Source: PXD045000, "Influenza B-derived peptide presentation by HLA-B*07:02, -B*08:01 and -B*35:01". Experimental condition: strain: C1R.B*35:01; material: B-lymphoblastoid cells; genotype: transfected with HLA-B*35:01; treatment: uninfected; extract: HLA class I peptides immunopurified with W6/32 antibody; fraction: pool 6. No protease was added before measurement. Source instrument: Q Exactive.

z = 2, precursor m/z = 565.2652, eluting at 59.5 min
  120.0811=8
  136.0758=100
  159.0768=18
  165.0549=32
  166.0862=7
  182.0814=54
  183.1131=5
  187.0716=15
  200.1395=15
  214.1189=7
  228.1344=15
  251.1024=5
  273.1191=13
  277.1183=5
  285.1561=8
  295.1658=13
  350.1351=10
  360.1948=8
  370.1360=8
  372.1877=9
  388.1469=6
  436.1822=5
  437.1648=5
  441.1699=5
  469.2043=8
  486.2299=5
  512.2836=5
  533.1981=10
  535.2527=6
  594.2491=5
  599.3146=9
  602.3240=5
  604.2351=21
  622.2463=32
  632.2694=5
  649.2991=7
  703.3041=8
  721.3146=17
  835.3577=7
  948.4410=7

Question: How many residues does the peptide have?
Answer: 11 amino acid residues.

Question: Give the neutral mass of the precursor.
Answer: M = (m/z − 1.00728) × 2 = 1128.516 Da.

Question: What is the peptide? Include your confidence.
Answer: DAYSGGAVNLY
Certainty: 99%
Next best: nothing close

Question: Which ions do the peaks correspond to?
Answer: 136.0758 imm. Y | 182.0814 y1 | 622.2463 b7 | 604.2351 b7-H2O | 159.0768 a2 | 721.3146 b8 | 200.1395 internal-NL-CO | 228.1344 internal-NL | 187.0716 b2 | 273.1191 internal-SGGA | 295.1658 y2 | 350.1351 b3 | 533.1981 b6-H2O | 703.3041 b8-H2O | 285.1561 internal-AVN | 214.1189 internal-VN | 948.4410 b10 | 835.3577 b9 | 437.1648 b4 | 594.2491 a7 | 251.1024 internal-YS

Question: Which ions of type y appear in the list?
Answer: y1 and y2.

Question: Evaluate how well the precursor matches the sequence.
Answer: The m/z calculates to 565.2617, so the error is +6.3 ppm.